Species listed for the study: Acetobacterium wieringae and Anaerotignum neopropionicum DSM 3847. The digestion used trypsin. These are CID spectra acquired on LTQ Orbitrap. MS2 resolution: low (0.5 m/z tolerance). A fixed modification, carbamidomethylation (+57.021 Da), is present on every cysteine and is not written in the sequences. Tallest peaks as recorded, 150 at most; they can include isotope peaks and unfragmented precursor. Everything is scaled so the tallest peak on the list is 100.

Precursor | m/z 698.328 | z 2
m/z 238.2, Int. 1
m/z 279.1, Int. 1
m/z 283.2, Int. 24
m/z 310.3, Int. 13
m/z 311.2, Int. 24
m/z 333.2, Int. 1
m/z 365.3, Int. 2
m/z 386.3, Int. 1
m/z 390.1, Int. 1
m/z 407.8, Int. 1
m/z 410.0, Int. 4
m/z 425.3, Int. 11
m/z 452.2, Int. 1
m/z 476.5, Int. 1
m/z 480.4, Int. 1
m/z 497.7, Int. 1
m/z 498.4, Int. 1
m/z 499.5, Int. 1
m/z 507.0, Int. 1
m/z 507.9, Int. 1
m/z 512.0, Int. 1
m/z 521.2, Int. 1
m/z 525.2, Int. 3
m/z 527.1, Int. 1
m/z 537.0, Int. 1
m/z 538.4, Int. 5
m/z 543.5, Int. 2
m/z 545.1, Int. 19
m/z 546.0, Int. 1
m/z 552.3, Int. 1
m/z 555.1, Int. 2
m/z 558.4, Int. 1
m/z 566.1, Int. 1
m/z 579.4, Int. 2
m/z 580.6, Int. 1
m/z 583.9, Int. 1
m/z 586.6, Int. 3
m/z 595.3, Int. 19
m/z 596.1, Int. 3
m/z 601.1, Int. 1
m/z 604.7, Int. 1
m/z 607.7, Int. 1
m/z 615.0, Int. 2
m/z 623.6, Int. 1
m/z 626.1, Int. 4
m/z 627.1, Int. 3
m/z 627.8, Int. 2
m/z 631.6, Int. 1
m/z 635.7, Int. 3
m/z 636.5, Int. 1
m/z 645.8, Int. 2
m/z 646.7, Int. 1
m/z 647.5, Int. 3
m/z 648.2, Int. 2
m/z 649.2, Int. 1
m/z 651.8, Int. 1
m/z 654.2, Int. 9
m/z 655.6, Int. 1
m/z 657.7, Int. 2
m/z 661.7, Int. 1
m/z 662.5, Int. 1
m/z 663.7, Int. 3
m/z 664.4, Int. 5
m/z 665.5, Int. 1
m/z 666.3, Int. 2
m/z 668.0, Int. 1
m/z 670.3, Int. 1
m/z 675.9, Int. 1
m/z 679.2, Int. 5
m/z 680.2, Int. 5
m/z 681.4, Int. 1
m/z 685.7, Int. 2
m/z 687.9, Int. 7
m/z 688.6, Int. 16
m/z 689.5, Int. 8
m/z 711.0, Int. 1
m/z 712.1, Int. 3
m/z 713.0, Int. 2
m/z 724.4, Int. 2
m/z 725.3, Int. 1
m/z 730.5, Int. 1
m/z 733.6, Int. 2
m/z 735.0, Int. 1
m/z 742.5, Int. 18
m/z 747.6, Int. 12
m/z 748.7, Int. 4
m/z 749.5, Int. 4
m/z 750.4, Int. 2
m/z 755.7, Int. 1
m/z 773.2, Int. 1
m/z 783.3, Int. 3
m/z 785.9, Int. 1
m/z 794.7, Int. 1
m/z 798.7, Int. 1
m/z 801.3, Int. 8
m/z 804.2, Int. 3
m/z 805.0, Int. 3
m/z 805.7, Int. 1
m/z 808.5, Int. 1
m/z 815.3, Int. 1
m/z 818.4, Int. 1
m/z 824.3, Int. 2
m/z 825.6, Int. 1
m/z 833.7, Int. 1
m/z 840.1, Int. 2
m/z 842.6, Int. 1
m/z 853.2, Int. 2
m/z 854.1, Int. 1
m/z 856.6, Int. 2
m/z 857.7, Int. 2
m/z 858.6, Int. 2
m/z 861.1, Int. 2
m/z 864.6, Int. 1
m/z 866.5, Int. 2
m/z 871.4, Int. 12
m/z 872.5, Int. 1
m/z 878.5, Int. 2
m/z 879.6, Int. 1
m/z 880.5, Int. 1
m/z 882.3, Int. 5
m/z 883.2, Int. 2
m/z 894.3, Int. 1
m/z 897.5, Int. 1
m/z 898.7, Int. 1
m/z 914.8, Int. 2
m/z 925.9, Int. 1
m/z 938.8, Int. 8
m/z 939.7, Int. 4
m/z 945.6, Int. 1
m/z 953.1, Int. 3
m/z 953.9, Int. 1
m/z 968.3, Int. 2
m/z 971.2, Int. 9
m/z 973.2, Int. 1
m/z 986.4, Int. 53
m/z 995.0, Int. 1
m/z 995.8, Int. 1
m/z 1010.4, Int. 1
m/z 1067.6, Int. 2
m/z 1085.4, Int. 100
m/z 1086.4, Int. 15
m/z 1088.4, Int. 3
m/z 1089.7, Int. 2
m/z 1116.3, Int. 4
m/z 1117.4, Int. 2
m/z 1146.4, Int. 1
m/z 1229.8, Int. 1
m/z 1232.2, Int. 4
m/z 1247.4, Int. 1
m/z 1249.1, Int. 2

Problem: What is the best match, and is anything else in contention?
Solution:
- YFVDEFGLDYK, very high, 99%

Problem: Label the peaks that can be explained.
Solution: 283.2 a2, 310.3 y2, 311.2 b2, 410.0 b3, 425.3 y3, 525.2 b4, 538.4 y4, 595.3 y5, 596.1 y5 M+1, 654.2 b5, 742.5 y6, 783.3 b6-H2O, 801.3 b6, 871.4 y7, 872.5 y7 M+1, 968.3 y8-H2O, 971.2 b8, 986.4 y8, 1085.4 y9

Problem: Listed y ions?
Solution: y2, y3, y4, y5, y6, y7, y8 and y9.

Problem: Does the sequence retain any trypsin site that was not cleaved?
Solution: No site was missed.

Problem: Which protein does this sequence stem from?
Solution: High-affinity zinc uptake system binding-protein ZnuA (znuA, A0A1F2PJB6, Acetobacterium wieringae), residues 229 to 239.